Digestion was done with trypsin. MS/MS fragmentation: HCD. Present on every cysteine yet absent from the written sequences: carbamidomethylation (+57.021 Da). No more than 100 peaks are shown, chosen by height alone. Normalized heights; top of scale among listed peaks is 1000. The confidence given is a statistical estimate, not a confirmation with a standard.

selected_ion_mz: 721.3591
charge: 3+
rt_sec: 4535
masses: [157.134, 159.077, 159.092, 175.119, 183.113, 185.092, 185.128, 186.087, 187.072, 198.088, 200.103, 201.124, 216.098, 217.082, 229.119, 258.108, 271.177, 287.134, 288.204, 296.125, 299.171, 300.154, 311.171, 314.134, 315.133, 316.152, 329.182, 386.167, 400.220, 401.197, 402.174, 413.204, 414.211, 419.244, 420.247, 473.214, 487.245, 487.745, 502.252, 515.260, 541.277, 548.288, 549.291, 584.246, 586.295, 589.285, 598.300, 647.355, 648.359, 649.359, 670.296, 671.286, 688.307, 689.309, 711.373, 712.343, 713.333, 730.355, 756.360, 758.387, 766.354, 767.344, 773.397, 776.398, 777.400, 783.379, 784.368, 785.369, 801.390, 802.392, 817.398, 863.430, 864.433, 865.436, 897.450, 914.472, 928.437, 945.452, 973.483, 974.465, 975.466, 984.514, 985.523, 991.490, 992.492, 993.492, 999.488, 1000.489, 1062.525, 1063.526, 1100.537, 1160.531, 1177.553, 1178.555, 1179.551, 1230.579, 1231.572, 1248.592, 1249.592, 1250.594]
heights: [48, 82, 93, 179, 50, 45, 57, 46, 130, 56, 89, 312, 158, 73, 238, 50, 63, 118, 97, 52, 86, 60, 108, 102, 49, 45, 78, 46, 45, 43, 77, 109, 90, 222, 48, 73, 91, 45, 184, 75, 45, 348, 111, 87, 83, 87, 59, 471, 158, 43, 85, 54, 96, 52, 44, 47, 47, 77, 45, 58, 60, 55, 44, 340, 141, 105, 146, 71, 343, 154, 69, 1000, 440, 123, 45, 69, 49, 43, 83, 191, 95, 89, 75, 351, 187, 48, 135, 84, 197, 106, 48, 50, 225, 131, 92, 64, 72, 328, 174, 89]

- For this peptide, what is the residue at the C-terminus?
  R, arginine.

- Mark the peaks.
  175.119 y_1, 288.204 y_2, 419.244 y_3, 548.288 y_4, 647.355 y_5, 776.398 y_6, 863.430 y_7, 991.490 y_8, 1062.525 y_9, 1177.553 y_10, 589.285 y_10++, 1248.592 y_11, 201.124 b_2, 329.182 b_3, 515.260 b_4, 730.355 b_6, 801.390 b_7, 914.472 b_8, 1100.537 b_10, 271.177 y_2-NH3, 758.387 y_6-H2O, 973.483 y_8-H2O, 974.465 y_8-NH3, 487.245 y_8-H2O++, 1160.531 y_10-NH3, 1230.579 y_11-H2O, 1231.572 y_11-NH3, 183.113 b_2-H2O, 311.171 b_3-H2O, 598.300 b_5-H2O, 712.343 b_6-H2O, 713.333 b_6-NH3, 783.379 b_7-H2O, 784.368 b_7-NH3, 897.450 b_8-NH3, 773.397 a_7, 157.134 internal-AI-CO, 159.077 internal-AD-CO, 185.128 internal-AI, 186.087 internal-NA, 187.072 internal-AD, 198.088 internal-SQ-H2O, 200.103 internal-AQ, 216.098 internal-SQ, 217.082 internal-SE, 258.108 internal-ADA, 287.134 internal-TNA, 299.171 internal-NAI, 300.154 internal-IAD, 315.133 internal-DAQ, 316.152 internal-SEV, 386.167 internal-ADAQ, 400.220 internal-TNAI, 473.214 internal-WTNA, 159.092 immonium W, 420.247 y_3 isotope, 487.745 y_8-H2O++ isotope, 549.291 y_4 isotope, 648.359 y_5 isotope, 649.359 y_5 2nd isotope, 777.400 y_6 isotope, 785.369 b_7-NH3 isotope, 802.392 b_7 isotope, 864.433 y_7 isotope, 865.436 y_7 2nd isotope, 975.466 y_8-NH3 isotope, 992.492 y_8 isotope, 993.492 y_8 2nd isotope, 1063.526 y_9 isotope, 1178.555 y_10 isotope, 1249.592 y_11 isotope, 1250.594 y_11 2nd isotope

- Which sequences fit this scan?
  ISQWTNAIADAQSEVEMLR (99%)
Another precursor seems to contribute: DLLPSEVVQAYQDLSPEEK (3+), giving 229.119 b_2, 502.252 y_4, 817.398 y_7, 945.452 y_8, 1179.551 y_10